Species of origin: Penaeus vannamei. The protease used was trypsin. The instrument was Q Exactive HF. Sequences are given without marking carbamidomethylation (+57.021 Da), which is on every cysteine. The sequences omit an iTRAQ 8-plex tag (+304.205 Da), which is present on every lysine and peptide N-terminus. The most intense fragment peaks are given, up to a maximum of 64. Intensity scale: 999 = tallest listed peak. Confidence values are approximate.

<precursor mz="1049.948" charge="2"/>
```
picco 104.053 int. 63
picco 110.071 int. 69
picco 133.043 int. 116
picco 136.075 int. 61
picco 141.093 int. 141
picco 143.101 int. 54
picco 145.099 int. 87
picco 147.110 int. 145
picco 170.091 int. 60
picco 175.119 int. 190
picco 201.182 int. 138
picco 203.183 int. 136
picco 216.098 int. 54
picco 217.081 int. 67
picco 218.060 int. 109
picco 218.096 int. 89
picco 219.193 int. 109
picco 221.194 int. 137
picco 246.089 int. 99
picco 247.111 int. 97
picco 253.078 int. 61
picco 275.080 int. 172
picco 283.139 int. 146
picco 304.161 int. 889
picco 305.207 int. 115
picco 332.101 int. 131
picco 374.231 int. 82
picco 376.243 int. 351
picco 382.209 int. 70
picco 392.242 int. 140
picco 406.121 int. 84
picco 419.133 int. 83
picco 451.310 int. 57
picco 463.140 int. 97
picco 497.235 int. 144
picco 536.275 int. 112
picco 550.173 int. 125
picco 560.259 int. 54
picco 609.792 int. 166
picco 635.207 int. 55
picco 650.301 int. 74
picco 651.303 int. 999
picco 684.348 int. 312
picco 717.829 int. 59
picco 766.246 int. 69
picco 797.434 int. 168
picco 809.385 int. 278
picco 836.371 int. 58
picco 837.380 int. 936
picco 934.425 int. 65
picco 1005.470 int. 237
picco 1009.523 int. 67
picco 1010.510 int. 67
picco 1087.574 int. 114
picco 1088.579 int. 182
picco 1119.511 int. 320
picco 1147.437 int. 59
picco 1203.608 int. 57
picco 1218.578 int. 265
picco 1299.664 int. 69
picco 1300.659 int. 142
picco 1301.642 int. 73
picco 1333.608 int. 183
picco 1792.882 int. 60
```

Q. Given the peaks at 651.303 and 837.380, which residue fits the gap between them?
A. Peak-to-peak difference 186.077; matches tryptophan (W), residue mass 186.079.

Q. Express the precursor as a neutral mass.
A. 2097.881 Da; that is (m/z − 1.00728) times 2.

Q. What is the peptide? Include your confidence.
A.
1. ACDWPANVDTSGCNMP - 99%

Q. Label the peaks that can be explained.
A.
b3	651.303
b4	837.380
b1	376.243
b7	1119.511
a4	809.385
b8	1218.578
b6	1005.470
b9	1333.608
PAN internal	283.139
PANVD internal	497.235
GCN internal	332.101
C(cam) immonium	133.043
b2	536.275
y2	247.111
GCNM internal	463.140
CNM internal	406.121
SGCN internal	419.133
b5	934.425
M immonium	104.053
y11-H2O	1147.437